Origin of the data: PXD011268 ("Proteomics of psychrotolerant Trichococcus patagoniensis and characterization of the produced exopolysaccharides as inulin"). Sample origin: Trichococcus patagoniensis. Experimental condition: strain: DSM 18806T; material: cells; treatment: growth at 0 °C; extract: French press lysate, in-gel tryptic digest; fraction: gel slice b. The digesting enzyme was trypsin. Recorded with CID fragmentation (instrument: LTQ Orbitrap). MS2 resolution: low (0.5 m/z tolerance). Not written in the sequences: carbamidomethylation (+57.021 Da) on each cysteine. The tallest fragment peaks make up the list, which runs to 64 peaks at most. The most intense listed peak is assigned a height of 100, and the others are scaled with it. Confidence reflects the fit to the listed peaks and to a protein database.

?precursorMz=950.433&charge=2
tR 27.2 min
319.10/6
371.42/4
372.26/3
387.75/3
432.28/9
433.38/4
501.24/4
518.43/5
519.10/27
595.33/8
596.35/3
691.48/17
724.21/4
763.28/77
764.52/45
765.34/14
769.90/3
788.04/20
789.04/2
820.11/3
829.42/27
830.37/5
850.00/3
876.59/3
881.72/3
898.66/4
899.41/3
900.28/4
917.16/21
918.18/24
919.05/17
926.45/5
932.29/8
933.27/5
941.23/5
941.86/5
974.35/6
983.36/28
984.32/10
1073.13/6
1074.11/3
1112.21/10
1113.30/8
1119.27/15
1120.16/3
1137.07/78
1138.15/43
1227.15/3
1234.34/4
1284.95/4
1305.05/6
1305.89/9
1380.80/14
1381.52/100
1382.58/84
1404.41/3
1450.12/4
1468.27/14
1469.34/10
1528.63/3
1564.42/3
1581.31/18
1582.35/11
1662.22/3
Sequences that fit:
1) LEEM[Oxidation]PGDEGYPAYLGSR 0.99
Modified residues: oxidation on M4
Formula: C82H122N20O30S
Calculated mass: 1898.8356 Da
Matched intensity: 74%
Backbone bonds with an ion: 11 of 16
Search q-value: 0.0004
From protein: V-type ATP synthase alpha chain (atpA, A0A2T5IRF4)
Position in protein: 345-361
Organism: Trichococcus patagoniensis
Neutral mass: 1898.851 Da
Order taken from the database: L1-E2, P5-D7, G15-R17
Assignments: 1381.52 = y13 | 1382.58 = y13 isotope | 1137.07 = b10 | 763.28 = y7 | 1138.15 = b10 isotope | 983.36 = y9 | 829.42 = y15^2 | 519.10 = b4 | 917.16 = b8 | 788.04 = b7 | 1581.31 = b14 | 691.48 = y13^2 | 1119.27 = b10-H2O | 1468.27 = b13 | 1582.35 = b14 isotope | 984.32 = y9 isotope | 1469.34 = b13 isotope | 1112.21 = y10 | 432.28 = y4 | 595.33 = y5 | 1113.30 = y10 isotope | 974.35 = b9 | 319.10 = y3 | 926.45 = y8 | 941.23 = prec-H2O^2 | 501.24 = b4-H2O | 1234.34 = b11 | 1528.63 = y14 | 1120.16 = b10-H2O isotope | 596.35 = y5 isotope | 789.04 = b7 isotope